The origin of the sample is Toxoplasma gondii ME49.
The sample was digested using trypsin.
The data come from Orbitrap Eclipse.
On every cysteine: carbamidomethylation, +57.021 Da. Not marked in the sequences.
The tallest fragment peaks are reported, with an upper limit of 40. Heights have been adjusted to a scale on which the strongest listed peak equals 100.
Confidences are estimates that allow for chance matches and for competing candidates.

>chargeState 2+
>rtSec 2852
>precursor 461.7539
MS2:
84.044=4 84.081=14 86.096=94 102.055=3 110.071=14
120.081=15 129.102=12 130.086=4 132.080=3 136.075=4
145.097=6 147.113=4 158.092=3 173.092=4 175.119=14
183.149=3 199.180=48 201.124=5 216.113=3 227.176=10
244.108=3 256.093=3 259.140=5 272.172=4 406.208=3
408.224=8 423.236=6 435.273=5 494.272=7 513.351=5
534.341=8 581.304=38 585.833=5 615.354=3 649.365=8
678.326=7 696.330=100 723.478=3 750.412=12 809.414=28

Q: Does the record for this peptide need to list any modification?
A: No, none to report.

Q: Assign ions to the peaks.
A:
y1 175.119
y3 423.236
y4 494.272
y5 581.304
y6 696.330
y7 809.414
b2 227.176
y1-NH3 158.092
y2-NH3 259.140
y3-NH3 406.208
y6-H2O 678.326
a2 199.180
L/I immonium 86.096
F immonium 120.081

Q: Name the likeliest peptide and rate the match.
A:
* LLDSAFTR (confidence 0.99)

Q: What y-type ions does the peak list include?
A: y1, y3, y4, y5, y6 and y7.

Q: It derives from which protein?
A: Protein phosphatase 2C domain-containing protein (TGME49_237500, S8ET53), residues 834 to 841.

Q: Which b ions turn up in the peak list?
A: b2.